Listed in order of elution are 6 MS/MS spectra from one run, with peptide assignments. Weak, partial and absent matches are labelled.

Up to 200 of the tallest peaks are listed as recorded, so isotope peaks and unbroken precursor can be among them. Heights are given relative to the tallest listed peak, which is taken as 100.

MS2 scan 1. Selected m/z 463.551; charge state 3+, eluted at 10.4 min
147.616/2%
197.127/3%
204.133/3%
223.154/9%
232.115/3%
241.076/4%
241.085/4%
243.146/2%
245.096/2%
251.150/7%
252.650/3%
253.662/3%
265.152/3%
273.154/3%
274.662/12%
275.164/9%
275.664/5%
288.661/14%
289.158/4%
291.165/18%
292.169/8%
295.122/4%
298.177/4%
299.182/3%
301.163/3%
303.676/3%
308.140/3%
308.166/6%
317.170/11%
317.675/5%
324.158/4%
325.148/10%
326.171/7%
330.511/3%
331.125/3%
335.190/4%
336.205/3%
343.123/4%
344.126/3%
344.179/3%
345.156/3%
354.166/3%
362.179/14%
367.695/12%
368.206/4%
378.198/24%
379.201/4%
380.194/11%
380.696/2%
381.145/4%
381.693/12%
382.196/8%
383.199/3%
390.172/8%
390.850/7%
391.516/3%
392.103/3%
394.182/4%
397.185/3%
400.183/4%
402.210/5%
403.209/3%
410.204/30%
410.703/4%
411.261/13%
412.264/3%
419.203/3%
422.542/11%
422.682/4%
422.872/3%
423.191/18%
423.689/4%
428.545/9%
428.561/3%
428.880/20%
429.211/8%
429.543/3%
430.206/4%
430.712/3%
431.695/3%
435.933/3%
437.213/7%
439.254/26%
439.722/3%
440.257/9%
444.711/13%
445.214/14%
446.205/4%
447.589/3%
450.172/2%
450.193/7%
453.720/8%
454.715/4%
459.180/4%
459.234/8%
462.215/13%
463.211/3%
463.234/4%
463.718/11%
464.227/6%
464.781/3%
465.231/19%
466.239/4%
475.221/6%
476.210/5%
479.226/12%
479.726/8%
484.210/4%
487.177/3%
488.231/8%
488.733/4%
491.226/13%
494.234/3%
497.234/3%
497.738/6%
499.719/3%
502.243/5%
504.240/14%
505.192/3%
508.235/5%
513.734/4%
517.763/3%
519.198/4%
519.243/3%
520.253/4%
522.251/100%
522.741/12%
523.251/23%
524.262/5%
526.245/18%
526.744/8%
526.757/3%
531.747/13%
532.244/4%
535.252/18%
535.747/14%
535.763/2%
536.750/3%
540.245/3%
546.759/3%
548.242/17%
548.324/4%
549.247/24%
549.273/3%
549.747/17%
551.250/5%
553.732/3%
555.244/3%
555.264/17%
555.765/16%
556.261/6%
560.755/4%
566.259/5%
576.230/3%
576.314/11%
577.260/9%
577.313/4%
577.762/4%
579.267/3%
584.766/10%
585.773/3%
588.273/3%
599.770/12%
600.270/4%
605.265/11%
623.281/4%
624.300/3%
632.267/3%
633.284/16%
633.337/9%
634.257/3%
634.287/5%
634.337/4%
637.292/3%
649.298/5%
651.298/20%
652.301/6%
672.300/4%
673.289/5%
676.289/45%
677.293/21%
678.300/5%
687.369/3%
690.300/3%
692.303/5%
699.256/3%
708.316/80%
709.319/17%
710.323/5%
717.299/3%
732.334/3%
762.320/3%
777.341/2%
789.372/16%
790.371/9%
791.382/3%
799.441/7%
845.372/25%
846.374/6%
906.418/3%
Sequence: none found

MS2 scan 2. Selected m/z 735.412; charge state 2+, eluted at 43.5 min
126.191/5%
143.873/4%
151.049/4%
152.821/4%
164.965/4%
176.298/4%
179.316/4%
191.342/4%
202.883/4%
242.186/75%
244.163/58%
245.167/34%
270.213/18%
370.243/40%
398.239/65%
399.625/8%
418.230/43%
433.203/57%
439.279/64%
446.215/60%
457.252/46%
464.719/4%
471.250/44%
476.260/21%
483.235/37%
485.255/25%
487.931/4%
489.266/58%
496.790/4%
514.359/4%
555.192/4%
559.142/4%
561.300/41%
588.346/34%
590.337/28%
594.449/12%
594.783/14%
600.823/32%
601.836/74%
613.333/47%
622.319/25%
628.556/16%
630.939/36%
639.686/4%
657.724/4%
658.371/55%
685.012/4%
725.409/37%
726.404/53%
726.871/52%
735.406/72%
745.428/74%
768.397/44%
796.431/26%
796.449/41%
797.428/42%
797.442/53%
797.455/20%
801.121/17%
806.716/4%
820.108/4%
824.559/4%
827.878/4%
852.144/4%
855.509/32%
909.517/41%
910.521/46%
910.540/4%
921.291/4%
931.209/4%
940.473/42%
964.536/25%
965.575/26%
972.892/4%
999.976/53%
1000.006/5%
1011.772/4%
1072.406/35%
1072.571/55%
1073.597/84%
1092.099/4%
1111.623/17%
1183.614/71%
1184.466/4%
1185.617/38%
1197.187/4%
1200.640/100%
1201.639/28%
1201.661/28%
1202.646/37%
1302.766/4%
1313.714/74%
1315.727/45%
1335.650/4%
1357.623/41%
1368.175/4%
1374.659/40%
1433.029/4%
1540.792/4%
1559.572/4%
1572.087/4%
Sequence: (+57.02)-VIQYLAHVASSPK, probability 90%
Fragment annotation:
  244.163 y2 +PK
  418.230 y4 +SS
  489.266 y5 +A
  796.431 y8 +AHV
  909.517 y9 +L
  1072.571 y10 +Y
  1200.640 y11 +Q
  600.823 y11 2+
  1313.714 y12 +I
  398.239 b3 +(+57.02)-VIQ
  561.300 b4 +Y
  745.428 b6 +LA
  471.250 y5-H2O
  1183.614 y11-NH3
  964.536 b8-NH3
  242.186 a2
  370.243 a3
  726.404 parent-H2O 2+
  735.406 parent 2+
  910.521 y9 isotope
  1201.639 y11 isotope
  1202.646 y11 2nd isotope

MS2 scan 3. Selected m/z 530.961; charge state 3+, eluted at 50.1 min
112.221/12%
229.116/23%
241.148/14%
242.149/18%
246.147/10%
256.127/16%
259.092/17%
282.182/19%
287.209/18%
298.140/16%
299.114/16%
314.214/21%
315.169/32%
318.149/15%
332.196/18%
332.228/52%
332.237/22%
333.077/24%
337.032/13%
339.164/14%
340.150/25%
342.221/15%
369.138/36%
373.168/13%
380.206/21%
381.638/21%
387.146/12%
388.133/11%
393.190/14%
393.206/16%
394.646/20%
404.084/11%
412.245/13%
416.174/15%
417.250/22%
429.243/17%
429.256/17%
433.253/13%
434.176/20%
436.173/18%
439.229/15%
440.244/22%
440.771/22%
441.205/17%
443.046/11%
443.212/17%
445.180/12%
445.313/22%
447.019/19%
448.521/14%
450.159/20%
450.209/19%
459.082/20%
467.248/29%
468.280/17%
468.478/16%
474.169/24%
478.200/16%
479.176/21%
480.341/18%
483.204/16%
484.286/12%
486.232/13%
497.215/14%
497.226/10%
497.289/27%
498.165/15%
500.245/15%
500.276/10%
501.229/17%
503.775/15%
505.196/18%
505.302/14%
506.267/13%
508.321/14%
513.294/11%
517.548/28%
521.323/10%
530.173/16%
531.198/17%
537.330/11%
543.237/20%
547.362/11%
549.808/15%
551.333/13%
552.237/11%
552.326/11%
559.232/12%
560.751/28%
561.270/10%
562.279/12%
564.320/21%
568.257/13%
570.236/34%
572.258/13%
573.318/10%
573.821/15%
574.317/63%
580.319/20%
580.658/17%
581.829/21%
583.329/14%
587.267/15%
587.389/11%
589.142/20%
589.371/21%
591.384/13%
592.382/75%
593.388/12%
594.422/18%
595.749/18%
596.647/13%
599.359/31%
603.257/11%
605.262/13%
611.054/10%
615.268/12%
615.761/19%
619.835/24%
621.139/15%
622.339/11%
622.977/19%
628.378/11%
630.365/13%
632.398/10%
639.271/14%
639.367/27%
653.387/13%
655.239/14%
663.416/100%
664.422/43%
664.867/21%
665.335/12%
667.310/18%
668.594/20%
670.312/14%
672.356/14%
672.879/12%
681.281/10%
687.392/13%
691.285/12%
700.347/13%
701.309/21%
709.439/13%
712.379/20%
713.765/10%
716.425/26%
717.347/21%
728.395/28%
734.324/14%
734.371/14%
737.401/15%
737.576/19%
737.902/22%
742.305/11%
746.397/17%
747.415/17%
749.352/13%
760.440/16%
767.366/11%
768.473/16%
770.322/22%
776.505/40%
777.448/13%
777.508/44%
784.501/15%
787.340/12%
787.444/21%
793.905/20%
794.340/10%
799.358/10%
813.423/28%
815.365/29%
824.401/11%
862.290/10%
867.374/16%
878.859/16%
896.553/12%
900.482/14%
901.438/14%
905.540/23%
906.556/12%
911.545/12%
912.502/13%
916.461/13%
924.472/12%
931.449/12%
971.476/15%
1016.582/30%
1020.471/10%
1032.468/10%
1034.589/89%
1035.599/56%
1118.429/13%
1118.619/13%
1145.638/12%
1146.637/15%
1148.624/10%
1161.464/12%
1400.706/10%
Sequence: VESLQEEIAFLK(+57.02)K, probability 65%; else VESLQEEIAFLKK(+57.02), probability 10%
Fragment annotation (first sequence):
  332.228 y2 +K(+57.02)K
  445.313 y3 +L
  592.382 y4 +F
  663.416 y5 +A
  776.505 y6 +I
  905.540 y7 +E
  1034.589 y8 +E
  581.829 y9 2+ +Q
  746.397 y12 2+ +ESL
  229.116 b2 +VE
  815.365 b7
  1016.582 y8-H2O
  1145.638 y9-NH3
  573.318 y9-NH3 2+
  672.879 y11-H2O 2+
  737.401 y12-H2O 2+
  298.140 b3-H2O
  332.196 internal IAF
  443.212 internal EEIA
  593.388 y4 isotope
  664.422 y5 isotope
  737.902 y12-H2O 2+ isotope
  1035.599 y8 isotope
  1146.637 y9-NH3 isotope

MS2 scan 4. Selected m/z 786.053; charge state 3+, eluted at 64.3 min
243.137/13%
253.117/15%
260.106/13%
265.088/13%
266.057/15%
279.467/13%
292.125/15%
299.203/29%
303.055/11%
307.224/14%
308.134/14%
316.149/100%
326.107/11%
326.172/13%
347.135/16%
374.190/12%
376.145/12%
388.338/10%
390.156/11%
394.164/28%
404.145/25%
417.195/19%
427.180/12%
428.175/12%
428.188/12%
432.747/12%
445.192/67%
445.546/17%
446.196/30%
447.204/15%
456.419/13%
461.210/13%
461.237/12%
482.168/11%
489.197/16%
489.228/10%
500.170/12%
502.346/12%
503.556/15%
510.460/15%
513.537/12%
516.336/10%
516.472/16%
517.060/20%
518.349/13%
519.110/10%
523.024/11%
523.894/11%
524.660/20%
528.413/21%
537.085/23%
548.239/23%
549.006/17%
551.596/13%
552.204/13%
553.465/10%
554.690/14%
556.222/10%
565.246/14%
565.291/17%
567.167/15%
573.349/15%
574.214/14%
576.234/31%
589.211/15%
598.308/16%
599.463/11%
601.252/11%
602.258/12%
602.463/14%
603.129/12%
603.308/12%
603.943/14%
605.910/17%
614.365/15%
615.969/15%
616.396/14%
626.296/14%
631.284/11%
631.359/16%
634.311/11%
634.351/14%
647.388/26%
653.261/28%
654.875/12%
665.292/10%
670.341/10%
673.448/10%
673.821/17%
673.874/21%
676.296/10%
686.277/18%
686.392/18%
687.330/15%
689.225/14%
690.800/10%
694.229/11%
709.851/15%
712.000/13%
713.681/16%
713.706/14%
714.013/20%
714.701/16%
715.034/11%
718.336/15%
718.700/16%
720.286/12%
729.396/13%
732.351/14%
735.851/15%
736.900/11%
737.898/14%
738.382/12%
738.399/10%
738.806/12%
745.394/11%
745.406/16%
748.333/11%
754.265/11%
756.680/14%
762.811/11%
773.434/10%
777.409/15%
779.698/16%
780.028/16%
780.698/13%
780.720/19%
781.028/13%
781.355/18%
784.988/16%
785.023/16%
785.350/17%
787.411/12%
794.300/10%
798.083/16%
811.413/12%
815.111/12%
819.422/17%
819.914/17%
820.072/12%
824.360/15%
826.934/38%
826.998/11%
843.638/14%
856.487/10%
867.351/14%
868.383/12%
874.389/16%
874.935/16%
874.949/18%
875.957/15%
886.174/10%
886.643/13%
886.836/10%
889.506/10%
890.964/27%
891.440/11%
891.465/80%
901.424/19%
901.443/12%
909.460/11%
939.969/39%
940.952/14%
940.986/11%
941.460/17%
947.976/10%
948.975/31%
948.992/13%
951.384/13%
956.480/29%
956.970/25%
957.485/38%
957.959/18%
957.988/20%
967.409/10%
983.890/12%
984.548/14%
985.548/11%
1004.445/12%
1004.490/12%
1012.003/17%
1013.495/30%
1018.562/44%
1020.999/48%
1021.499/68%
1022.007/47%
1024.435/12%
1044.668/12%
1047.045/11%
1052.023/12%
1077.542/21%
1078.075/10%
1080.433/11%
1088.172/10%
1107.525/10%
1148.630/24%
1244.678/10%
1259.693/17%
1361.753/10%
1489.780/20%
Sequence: SDLEMQYETLQEELM(+57.02)ALKK, probability 60%; else SDLEMQYETLQEELMALK(+57.02)K, probability 10%
Fragment annotation (first sequence):
  647.388 y5
  889.506 y7 +EL
  1018.562 y8 +E
  1259.693 y10 +LQ
  1489.780 y12 +ET
  745.406 y12 2+
  826.934 y13 2+ +Y
  890.964 y14 2+ +Q
  956.480 y15 2+ +M
  1020.999 y16 2+ +E
  1077.542 y17 2+ +L
  718.700 y17 3+
  316.149 b3 +SDL
  445.192 b4 +E
  576.234 b5 +M
  867.351 b7 +QY
  565.291 y9-NH3 2+
  947.976 y15-NH3 2+
  1012.003 y16-H2O 2+
  427.180 b4-H2O
  686.277 b6-H2O
  1080.433 b9-NH3
  417.195 a4
  548.239 a5
  489.197 internal DLEM
  446.196 b4 isotope
  447.204 b4 2nd isotope
  1021.499 y16 2+ isotope
  1022.007 y16 2+ 2nd isotope

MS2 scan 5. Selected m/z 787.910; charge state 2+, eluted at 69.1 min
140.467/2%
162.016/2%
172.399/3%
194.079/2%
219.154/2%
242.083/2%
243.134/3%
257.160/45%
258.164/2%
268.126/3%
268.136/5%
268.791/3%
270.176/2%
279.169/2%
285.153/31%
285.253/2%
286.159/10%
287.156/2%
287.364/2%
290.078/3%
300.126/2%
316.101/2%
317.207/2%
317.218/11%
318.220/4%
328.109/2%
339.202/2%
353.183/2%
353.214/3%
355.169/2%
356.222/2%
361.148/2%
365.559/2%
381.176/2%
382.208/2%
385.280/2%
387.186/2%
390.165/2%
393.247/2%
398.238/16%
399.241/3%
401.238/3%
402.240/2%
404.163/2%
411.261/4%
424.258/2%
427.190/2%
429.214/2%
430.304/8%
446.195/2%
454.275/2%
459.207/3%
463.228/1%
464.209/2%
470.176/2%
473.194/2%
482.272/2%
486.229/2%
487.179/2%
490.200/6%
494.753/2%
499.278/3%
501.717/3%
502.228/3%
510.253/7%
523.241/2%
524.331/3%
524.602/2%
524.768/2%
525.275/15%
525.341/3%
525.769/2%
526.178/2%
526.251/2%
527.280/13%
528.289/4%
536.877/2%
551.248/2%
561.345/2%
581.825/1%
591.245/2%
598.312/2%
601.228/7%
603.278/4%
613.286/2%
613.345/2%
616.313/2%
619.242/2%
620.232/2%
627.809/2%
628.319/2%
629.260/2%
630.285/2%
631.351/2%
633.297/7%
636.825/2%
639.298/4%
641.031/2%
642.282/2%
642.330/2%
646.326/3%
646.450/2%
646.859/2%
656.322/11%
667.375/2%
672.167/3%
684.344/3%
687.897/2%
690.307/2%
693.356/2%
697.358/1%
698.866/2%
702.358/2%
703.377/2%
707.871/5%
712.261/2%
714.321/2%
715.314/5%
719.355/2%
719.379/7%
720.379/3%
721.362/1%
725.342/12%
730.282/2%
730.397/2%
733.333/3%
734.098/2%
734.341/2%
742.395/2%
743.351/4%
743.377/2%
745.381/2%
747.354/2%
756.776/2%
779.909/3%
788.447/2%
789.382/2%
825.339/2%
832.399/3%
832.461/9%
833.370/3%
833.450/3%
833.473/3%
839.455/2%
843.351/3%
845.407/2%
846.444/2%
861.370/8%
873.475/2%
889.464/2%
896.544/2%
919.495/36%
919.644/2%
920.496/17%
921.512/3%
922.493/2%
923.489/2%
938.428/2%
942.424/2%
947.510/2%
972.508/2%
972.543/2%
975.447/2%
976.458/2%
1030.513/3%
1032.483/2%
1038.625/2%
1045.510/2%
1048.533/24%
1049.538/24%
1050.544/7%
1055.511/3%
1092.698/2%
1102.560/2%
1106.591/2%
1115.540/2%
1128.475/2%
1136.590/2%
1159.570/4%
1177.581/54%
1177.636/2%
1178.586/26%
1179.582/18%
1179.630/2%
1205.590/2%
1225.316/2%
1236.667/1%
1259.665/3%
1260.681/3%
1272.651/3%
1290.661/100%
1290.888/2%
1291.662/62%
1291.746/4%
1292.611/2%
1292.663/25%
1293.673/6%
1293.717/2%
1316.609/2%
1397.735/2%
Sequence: (+57.02)-NILEESLC(+57.02)ELVAK, probability 65%
Fragment annotation:
  317.218 y3 +VAK
  430.304 y4 +L
  719.379 y6 +C(+57.02)E
  832.461 y7 +L
  919.495 y8 +S
  1048.533 y9 +E
  524.768 y9 2+
  1177.581 y10 +E
  1290.661 y11 +L
  285.153 b2 +(+57.02)-NI
  398.238 b3 +L
  527.280 b4 +E
  656.322 b5 +E
  743.351 b6 +S
  702.358 y6-NH3
  1030.513 y9-H2O
  1159.570 y10-H2O
  1272.651 y11-H2O
  636.825 y11-H2O 2+
  693.356 y12-H2O 2+
  268.126 b2-NH3
  510.253 b4-NH3
  639.298 b5-NH3
  725.342 b6-H2O
  1128.475 b9-NH3
  257.160 a2
  243.134 internal LE
  290.078 internal C(+57.02)E
  459.207 internal LEES
  258.164 a2 isotope
  286.159 b2 isotope
  318.220 y3 isotope
  399.241 b3 isotope
  720.379 y6 isotope
  920.496 y8 isotope
  1049.538 y9 isotope
  1050.544 y9 2nd isotope
  1178.586 y10 isotope
  1179.582 y10 2nd isotope
  1291.662 y11 isotope
  1292.663 y11 2nd isotope
  1293.673 y11 3rd isotope

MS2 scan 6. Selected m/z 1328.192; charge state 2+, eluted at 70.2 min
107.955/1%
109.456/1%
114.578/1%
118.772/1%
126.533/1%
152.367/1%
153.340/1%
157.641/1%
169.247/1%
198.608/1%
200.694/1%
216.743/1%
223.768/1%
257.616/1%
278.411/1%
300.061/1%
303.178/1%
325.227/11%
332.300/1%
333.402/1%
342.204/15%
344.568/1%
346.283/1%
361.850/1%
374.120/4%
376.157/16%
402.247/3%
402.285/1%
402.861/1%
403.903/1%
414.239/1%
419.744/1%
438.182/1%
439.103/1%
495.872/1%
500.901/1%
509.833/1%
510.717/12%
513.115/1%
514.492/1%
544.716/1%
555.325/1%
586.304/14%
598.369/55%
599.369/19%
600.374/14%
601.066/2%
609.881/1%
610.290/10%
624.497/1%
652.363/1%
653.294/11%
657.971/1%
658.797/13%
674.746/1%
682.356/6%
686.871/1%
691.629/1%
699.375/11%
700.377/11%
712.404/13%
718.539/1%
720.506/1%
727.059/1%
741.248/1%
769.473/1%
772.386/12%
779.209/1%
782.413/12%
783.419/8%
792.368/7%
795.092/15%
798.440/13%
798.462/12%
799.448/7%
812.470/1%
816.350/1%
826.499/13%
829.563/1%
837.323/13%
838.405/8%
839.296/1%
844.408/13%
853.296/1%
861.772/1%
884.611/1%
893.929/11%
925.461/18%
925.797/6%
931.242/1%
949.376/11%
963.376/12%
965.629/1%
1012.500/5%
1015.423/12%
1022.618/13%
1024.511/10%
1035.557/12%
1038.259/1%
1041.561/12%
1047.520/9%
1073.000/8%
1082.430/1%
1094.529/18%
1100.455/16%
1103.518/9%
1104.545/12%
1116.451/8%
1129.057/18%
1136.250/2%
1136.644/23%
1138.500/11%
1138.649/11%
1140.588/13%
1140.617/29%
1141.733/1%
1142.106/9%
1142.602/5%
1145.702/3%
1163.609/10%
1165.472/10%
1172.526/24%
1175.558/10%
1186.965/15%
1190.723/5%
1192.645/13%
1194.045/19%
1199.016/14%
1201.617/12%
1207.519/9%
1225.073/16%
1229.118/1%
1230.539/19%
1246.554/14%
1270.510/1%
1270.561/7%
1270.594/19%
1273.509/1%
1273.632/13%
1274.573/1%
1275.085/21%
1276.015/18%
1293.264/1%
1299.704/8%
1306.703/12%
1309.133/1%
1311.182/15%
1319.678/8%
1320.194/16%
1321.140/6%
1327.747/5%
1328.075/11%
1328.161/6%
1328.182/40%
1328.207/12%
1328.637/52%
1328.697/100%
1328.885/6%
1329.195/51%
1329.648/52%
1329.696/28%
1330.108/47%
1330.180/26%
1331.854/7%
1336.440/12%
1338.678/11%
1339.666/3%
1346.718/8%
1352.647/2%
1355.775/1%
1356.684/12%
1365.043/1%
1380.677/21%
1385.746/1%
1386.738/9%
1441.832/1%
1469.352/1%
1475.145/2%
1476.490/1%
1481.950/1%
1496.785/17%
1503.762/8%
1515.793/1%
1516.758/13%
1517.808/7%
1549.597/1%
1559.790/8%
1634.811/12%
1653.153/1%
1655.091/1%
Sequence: (+57.02)-FGNPLLVQDVESYDPVLNPVLNR, probability 70%
Fragment annotation:
  402.247 y3 +LNR
  598.369 y5 +PV
  712.404 y6 +N
  1136.644 y10
  1299.704 y11 +Y
  1386.738 y12 +S
  1515.793 y13 +E
  1035.557 y18 2+
  376.157 b3 +(+57.02)-FGN
  586.304 b5 +PL
  699.375 b6 +L
  798.440 b7 +V
  1140.617 b10 +QDV
  1356.684 b12 +ES
  682.356 b6-NH3
  1024.511 b9-NH3
  1338.678 b12-H2O
  1339.666 b12-NH3
  1319.678 parent-NH3 2+
  599.369 y5 isotope
  600.374 y5 2nd isotope
  799.448 b7 isotope

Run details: The material is from Homo sapiens. Recorded for this sample: strain: FreeStyle 293-F; material: cells; treatment: vehicle (DMSO); time: 10 min. The digesting enzyme was trypsin.